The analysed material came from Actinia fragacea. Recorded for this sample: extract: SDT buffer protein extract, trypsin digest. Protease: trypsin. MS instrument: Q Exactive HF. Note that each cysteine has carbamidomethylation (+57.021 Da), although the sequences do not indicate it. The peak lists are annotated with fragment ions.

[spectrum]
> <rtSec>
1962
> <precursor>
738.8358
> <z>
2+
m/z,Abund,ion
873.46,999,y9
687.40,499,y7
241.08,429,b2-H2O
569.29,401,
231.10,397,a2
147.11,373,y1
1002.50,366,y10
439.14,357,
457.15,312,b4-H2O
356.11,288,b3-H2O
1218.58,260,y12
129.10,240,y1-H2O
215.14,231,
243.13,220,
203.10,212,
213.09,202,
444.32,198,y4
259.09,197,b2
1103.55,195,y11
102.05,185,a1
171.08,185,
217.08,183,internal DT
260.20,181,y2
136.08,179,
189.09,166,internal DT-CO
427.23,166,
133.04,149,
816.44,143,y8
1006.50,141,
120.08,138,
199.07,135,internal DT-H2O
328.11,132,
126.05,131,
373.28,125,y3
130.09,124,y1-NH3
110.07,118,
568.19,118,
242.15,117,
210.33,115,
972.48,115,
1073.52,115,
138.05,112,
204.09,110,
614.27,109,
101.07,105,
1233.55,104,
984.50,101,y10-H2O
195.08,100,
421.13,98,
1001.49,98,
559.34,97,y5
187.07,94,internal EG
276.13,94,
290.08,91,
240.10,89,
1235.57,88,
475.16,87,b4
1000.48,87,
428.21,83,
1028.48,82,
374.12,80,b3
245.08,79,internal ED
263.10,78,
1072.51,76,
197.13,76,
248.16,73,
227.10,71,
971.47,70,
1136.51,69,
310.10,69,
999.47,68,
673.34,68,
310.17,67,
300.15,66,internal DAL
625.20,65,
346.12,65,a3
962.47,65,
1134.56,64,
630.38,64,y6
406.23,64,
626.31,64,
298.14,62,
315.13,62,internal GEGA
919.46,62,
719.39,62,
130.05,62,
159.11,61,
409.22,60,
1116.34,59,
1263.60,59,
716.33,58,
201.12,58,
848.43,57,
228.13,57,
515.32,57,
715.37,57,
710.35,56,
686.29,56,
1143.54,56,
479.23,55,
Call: EEDTEGEGADALIK
How sure: very strong, 99%
Molecular formula: C60H97N15O28
Theoretical neutral mass: 1475.6627 Da
Intensity explained: 49%
Bond coverage: 12 of 13
Protein match: Spectrin alpha chain, non-erythrocytic 1-like (LOC116308157, A0A6P8J9G7)
Protein positions: 1418-1431
Neutral mass: 1475.657 Da
Residues the ladder does not order: none